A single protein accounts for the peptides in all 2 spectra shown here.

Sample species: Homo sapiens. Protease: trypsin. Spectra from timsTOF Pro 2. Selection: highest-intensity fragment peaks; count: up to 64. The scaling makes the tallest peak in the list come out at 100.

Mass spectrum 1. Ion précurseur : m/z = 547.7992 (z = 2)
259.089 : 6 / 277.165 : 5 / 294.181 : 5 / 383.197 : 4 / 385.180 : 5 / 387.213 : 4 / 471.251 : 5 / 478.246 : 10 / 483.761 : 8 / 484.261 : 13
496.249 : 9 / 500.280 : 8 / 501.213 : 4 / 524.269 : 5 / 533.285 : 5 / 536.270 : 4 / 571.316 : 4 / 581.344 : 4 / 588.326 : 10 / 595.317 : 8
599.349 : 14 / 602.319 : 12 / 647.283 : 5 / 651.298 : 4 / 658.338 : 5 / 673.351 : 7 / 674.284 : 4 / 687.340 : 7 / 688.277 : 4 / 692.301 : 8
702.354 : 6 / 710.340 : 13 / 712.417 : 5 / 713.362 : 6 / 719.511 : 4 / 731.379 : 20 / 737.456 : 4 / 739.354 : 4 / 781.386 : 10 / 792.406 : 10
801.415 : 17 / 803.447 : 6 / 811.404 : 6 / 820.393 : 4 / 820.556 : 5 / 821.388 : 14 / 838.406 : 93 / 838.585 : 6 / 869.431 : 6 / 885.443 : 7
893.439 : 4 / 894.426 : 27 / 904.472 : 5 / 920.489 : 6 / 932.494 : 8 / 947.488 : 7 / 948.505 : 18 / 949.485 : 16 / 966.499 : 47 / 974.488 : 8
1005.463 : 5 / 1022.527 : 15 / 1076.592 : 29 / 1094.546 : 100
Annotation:
838.406 → y(7)+
966.499 → y(8)+
948.505 → b(8)+
801.415 → b(7)+
949.485 → y(8)-NH3+
821.388 → y(7)-NH3+
599.349 → b(6)+
710.340 → y(5)+
781.386 → y(6)+
478.246 → y(3)-H2O+
496.249 → y(3)+
500.280 → b(5)+
483.761 → y(8)++
595.317 → y(4)+
920.489 → a(8)+
294.181 → y(2)+
820.393 → y(7)-H2O+
581.344 → b(6)-H2O+
Putative peptide: KKGADVW[Oxidation]FK, probable

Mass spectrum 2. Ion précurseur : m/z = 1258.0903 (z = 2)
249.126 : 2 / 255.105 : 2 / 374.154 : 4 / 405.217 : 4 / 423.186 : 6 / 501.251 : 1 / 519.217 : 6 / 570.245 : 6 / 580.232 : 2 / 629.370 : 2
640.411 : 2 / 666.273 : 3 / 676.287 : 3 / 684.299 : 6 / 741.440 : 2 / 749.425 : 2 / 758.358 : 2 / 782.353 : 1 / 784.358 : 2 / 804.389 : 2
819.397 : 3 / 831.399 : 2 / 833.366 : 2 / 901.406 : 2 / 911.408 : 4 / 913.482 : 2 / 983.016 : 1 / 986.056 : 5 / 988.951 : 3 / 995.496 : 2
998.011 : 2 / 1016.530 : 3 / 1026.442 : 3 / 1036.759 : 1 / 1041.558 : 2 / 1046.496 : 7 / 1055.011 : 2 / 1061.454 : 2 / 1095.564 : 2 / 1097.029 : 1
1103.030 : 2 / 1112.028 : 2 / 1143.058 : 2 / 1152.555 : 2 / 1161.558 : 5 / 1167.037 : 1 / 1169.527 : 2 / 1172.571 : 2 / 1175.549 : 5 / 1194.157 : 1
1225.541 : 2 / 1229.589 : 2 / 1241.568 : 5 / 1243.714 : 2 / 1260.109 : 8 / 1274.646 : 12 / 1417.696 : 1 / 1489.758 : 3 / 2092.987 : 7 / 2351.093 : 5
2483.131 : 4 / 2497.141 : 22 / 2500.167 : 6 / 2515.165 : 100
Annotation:
2515.165 → parent+
1274.646 → b(11)+
2092.987 → b(19)+
423.186 → y(3)+
570.245 → y(4)+
519.217 → NFQE internal
684.299 → y(5)+
1175.549 → b(21)++
1241.568 → y(11)+
1161.558 → b(10)+
911.408 → y(8)+
1489.758 → b(13)+
1026.442 → y(9)+
831.399 → b(15)++
1229.589 → y(21)++
804.389 → b(7)+
1167.037 → b(21)-NH3++
Putative peptide: GADVWFKELDINTDGAVNFQEF, secure

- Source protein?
  Protein S100-A8 (S100A8, P05109).

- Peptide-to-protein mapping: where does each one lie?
  KKGADVWFK (48-56), GADVWFKELDINTDGAVNFQEF (50-71).

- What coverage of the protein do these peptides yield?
  They cover 24 of 93 residues (26%).